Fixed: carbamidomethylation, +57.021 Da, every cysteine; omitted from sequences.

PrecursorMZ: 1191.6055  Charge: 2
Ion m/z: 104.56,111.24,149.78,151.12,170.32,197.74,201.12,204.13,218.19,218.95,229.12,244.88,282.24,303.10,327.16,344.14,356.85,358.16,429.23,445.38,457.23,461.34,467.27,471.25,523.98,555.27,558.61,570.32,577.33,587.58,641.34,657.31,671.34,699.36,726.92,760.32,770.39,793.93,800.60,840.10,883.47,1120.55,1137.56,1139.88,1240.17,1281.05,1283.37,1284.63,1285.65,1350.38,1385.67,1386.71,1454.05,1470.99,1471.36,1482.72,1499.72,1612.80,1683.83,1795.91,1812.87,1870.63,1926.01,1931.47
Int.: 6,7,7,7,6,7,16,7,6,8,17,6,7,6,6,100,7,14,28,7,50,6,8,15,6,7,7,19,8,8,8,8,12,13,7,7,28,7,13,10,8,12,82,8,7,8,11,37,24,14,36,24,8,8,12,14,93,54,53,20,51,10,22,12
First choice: VEDIIEAINTFPYRGGSTNTGK
Confidence in the match: 0.99
Other contenders: n/a
Molecular formula: C104H164N28O36
Mass error: +4.3 ppm
Matched intensity: 64%
Order not fixed by the main ion series: V1-E2, P12-T20, G21-K22
Fragment assignments: 344.14 is b3, 1499.72 is y14, 1137.56 is y11, 1612.80 is y15, 1683.83 is y16, 1812.87 is y17, 457.23 is b4, 1284.63 is y12, 1385.67 is y13, 770.39 is b7, 429.23 is a4, 570.32 is b5, 229.12 is b2, 201.12 is a2, 471.25 is int EDII, 358.16 is int EDI, 699.36 is b6, 1120.55 is y11-NH3, 883.47 is b8, 204.13 is y2

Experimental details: The sample comes from Homo sapiens. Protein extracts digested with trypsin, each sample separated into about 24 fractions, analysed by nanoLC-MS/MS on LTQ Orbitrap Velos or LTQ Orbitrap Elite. Protein digestion was performed with trypsin. The fragments were produced by HCD.